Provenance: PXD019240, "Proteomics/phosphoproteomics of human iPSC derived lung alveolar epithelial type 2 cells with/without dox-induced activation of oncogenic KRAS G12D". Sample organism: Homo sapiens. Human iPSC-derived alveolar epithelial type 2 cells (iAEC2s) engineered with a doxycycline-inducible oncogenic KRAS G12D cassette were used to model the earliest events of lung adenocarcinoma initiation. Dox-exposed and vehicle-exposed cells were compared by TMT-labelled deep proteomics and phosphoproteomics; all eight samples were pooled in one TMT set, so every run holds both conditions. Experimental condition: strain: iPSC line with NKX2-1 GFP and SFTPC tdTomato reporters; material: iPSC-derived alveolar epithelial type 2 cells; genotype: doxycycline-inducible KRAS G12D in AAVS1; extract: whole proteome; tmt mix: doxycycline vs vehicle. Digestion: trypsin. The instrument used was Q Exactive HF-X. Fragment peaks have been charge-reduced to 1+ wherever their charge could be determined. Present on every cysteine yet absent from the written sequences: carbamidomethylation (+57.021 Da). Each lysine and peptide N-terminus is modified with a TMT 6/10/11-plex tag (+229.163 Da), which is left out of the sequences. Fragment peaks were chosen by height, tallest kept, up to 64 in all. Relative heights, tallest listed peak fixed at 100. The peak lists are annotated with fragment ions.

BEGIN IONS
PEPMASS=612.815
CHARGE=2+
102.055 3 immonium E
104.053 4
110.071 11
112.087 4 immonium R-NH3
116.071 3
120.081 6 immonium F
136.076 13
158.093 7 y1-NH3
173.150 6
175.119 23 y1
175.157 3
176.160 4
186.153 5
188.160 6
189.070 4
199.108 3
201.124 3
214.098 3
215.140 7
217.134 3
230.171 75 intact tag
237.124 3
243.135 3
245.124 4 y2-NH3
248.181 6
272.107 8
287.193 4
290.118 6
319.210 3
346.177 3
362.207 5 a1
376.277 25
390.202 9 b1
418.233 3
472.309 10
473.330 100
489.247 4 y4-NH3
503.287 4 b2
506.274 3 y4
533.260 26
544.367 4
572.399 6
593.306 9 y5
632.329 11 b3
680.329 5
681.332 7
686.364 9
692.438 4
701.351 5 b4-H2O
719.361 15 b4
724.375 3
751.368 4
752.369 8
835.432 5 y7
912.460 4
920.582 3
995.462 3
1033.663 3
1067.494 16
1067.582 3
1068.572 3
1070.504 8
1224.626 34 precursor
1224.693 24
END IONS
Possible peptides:
- CLESPFSR | 98%
Mods: only the fixed ones; Chemical formula: C50[13C]4H86N13[15N]O16S; Monoisotopic mass: 1223.6171 Da; Cleavages seen: 5 of 7; Residues whose order the peaks leave open: P5-S7